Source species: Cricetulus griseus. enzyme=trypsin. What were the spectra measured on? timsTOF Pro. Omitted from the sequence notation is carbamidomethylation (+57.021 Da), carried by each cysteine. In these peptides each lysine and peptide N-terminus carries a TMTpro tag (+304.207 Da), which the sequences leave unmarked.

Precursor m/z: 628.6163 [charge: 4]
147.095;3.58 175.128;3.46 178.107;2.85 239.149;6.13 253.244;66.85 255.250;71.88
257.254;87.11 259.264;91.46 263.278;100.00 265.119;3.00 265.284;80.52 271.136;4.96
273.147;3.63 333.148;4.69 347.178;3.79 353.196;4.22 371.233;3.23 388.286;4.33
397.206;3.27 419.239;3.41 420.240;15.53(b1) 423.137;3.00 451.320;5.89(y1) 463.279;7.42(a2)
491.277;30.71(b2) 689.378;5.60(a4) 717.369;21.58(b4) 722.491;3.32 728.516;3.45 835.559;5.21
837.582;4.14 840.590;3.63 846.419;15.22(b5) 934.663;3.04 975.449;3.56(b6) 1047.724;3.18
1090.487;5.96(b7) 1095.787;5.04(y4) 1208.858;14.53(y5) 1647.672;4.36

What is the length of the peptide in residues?
Peptide length = 14 residues.

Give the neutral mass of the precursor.
2510.436 Da, obtained as 4 × (m/z − 1.00728).

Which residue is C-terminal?
Lysine, i.e. K.

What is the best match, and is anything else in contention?
DAPEEEDNVLVLKK, firm, 99%